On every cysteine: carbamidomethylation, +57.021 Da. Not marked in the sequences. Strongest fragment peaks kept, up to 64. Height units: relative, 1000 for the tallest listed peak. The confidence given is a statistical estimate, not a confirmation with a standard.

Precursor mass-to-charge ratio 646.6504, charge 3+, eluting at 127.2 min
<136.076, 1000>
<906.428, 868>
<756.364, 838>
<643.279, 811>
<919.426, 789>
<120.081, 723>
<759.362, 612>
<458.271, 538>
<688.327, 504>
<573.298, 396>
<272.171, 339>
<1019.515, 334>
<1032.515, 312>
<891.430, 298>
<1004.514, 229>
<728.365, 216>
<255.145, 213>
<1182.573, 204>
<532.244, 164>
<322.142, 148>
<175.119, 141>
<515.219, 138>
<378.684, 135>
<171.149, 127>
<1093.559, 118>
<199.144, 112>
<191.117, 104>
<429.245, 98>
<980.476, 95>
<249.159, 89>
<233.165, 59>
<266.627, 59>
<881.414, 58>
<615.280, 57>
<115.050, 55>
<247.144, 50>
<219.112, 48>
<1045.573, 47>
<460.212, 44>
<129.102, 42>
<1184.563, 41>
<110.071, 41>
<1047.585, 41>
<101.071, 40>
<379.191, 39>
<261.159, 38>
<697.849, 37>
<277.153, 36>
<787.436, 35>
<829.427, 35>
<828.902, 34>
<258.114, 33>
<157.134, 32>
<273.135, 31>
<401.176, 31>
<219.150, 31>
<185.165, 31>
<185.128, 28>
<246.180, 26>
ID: RDENQLYIFADDSVPR
Estimated confidence: 99%
Modified residues: none
Molecular formula: C84H128N24O29
Error: +0.8 ppm
Explained intensity: 87%
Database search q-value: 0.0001
Order taken from the database: R1-E3, S13-V14
Peak annotations: immonium Q (101.071) | immonium F (120.081) | immonium Y (136.076) | y1 (175.119) | internal-FA-CO (191.117) | internal-FA (219.112) | internal-IF-CO (233.165) | internal-LY-CO (249.159) | y2-NH3 (255.145) | b4^2 (258.114) | internal-IF (261.159) | y2 (272.171) | internal-LY (277.153) | b5^2 (322.142) | b6^2 (378.684) | b3 (401.176) | y4 (458.271) | b7^2 (460.212) | b4 (515.219) | y5 (573.298) | a5 (615.280) | b5 (643.279) | y6 (688.327) | a6 (728.365) | b6 (756.364) | y7 (759.362) | a7 (891.430) | y8 (906.428) | b7 (919.426) | a8 (1004.514) | y9 (1019.515) | b8 (1032.515) | y10 (1182.573)

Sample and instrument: Digested with trypsin. Acquired on Q Exactive.